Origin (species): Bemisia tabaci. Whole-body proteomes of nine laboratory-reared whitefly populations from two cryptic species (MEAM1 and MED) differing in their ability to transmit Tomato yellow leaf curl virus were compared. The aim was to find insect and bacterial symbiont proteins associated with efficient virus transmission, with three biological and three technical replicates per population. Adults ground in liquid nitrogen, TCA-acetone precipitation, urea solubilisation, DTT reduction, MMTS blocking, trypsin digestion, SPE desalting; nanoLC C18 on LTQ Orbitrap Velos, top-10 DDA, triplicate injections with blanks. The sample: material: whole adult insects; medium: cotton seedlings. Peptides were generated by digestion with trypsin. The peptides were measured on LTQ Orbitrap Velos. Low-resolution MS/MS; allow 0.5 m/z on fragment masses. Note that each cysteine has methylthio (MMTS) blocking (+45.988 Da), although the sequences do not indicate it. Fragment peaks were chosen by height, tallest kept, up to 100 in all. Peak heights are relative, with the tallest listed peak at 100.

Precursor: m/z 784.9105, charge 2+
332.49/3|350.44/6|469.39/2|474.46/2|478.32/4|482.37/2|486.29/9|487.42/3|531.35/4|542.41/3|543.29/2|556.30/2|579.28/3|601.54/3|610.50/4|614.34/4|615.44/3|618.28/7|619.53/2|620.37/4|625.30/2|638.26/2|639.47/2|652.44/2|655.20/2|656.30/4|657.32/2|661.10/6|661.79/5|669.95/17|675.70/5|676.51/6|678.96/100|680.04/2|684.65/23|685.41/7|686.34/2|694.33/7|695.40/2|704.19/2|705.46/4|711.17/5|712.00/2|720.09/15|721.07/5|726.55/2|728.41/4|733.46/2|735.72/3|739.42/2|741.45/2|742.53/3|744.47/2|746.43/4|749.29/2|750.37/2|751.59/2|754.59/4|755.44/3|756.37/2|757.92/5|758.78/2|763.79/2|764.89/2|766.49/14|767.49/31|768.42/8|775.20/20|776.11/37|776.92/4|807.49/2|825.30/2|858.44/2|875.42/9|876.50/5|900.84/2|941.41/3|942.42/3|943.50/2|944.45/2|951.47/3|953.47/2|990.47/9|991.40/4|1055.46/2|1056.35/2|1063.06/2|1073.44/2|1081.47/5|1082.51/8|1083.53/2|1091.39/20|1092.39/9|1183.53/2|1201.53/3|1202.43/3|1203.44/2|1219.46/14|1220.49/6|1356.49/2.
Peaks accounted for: [(531.35, "y5"), (618.28, "y6"), (746.43, "y7"), (875.42, "y8"), (990.47, "y9"), (1091.39, "y10"), (1219.46, "y11"), (678.96, "y12^2"), (478.32, "b4"), (579.28, "b5"), (694.33, "b6"), (951.47, "b8"), (1201.53, "y11-H2O"), (669.95, "y12-H2O^2"), (776.11, "precursor-H2O^2"), (695.40, "b6 M+1"), (876.50, "y8 M+1"), (991.40, "y9 M+1"), (1092.39, "y10 M+1"), (1202.43, "y11-H2O M+1"), (1220.49, "y11 M+1")]
Peptide call: LVHQTDEQSGSIVR [fairly high, 90%]
Modified residues: none | Bonds covered: 8 of 13 | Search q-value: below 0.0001 | Source protein: Ubiquitin carboxyl-terminal hydrolase (BEMITA_LOCUS3222, A0A9P0A4K2) | Neutral mass: 1567.806 Da